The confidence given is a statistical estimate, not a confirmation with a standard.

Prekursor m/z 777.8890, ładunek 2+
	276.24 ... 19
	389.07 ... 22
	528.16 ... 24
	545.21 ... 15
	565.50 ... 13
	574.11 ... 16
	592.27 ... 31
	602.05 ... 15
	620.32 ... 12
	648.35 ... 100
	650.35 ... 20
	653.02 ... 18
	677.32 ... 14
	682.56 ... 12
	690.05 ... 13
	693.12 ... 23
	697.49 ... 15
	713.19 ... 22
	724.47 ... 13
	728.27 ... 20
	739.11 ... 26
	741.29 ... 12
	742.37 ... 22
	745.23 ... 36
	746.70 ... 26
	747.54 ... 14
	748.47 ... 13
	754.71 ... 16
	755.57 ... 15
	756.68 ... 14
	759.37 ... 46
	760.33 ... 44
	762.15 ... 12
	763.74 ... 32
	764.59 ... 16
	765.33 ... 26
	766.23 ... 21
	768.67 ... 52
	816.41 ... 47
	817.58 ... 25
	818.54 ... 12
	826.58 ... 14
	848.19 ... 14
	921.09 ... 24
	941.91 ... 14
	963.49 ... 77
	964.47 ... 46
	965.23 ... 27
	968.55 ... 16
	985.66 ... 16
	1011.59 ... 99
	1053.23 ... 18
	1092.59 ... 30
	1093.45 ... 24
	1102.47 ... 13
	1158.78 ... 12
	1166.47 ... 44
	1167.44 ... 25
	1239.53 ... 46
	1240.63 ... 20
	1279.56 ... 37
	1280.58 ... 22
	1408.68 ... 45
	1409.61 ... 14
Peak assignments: y2 +EK 276.24, y3 +L 389.07, y6 +DQL 745.23, y7 +A 816.41, y8 +F 963.49, y9 +E 1092.59, y10 +F 1239.53, y10²⁺ 620.32, b5 592.27, b6 +F 739.11, b9 +ADQ 1053.23, b10 +L 1166.47, b11 +L 1279.56, b12 +E 1408.68, y6-NH3 728.27, b5-H2O 574.11, parent-H2O²⁺ 768.67, y7 M+1 817.58, y8 M+1 964.47, y9 M+1 1093.45, b10 M+1 1167.44, y10 M+1 1240.63, b11 M+1 1280.58, b12 M+1 1409.61
Assignment: SDIFEFADQLLEK, 0.99
Modified residues: none
Precursor error: +1.4 ppm
Matched intensity: 45%
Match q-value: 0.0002
Source protein: TPM domain-containing protein (KP509_05G027600, A0A8T2USN3)
Location: 157-169
Protein's organism: Ceratopteris richardii
Measured neutral mass: 1553.763 Da

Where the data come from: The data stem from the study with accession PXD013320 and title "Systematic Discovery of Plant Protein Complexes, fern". Sample: Ceratopteris richardii. The sample: run type: fraction series; material: frond extract; extract: native extract, size exclusion chromatography. Digestion: trypsin. Instrument: Orbitrap Fusion. Fragment masses are of low resolution, good to about 0.5 m/z.